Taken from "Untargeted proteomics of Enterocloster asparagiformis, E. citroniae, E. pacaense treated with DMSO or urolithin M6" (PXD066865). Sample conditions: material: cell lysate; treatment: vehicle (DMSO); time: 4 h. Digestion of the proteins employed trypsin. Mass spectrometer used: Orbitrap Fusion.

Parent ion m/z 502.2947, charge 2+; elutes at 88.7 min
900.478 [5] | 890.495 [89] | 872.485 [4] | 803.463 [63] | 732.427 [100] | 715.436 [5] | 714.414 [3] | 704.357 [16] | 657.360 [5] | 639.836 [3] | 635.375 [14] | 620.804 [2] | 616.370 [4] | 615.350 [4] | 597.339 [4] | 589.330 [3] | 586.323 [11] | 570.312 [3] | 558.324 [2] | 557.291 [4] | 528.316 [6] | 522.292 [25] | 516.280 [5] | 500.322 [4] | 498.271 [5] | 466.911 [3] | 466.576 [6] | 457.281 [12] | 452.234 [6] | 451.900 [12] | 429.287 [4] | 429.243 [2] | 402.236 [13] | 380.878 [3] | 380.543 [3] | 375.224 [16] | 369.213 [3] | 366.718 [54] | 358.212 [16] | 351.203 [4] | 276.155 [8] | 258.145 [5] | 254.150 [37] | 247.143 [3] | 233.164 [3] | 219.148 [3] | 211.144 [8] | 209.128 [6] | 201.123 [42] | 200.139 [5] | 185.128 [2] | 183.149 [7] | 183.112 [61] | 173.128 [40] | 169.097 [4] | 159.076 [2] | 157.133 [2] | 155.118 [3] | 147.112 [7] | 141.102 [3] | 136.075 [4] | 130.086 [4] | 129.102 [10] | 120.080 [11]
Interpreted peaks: 147.112 = y1+, 276.155 = y2+, 375.224 = y3+, 522.292 = y4+, 635.375 = y5+, 732.427 = y6+, 366.718 = y6++, 803.463 = y7+, 402.236 = y7++, 890.495 = y8+, 201.123 = b2+, 369.213 = b4+, 129.102 = y1-H2O+, 130.086 = y1-NH3+, 258.145 = y2-H2O+, 714.414 = y6-H2O+, 872.485 = y8-H2O+, 183.112 = b2-H2O+, 254.150 = b3-H2O+, 351.203 = b4-H2O+, 173.128 = a2+, 141.102 = AP-CO internal, 159.076 = SA internal, 169.097 = AP internal, 183.149 = PL-CO internal, 211.144 = PL internal, 219.148 = FV-CO internal, 247.143 = FV internal, 358.212 = PLF internal, 457.281 = PLFV internal, 586.323 = PLFVE internal, 120.080 = imm F
Rank 1: ISAPLFVEK
Estimated confidence: 0.99
Share of listed intensity explained: 83%; Backbone bonds with an ion: 8 of 8; From protein: Aspartate--ammonia ligase (asnA, C0D584); Position in protein: 75-83; Neutral mass: 1002.575 Da; Order taken from the database: none